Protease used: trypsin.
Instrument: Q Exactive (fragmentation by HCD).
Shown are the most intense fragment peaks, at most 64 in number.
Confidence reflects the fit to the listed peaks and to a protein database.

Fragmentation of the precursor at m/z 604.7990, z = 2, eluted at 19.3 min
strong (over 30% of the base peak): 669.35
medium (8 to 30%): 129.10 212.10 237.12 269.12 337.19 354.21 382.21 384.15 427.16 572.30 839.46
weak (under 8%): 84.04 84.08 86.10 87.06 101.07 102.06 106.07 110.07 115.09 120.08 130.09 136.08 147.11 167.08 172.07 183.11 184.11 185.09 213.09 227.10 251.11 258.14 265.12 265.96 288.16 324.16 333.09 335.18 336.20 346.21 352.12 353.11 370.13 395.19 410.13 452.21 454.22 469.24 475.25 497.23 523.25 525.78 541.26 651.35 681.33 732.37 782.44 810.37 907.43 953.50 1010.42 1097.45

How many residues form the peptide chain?
Residue count: 11.

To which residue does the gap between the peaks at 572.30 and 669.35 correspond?
The distance between the peaks is 97.05, which fits the residue mass of proline (P), 97.05.

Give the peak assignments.
y1 +K	147.11
y3 +AQ	346.21
y4 +E	475.25
y5 +P	572.30
y6 +P	669.35
y6++	335.18
y7 +L	782.44
y8 +G	839.46
y9 +N	953.50
y10++ +P	525.78
b3 +(+43.01)-DPN	370.13
b4 +G	427.16
y1-H2O	129.10
y1-NH3	130.09
y2-NH3	258.14
y6-H2O	651.35
b3-H2O	352.12
b3-NH3	353.11
b4-NH3	410.13
internal-NG	172.07
internal-PN-CO	184.11
internal-PN	212.10
internal-PE	227.10
internal-PNG	269.12
internal-PPE	324.16
internal-PNGL	382.21
internal-PPEA	395.19
internal-PPEAQ	523.25
imm E-H2O	84.04
imm K-NH3	84.08
imm L/I	86.10
imm N	87.06
imm Q	101.07
imm E	102.06

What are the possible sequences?
* (+43.01)-DPNGLPPEAQK: probable

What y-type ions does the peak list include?
y1, y3, y4, y5, y6, y7, y8, y9 and y10.

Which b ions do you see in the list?
b3 and b4.

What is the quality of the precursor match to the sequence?
The theoretical m/z is 604.7989, which gives an error of +0.1 ppm.

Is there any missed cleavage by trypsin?
There are none.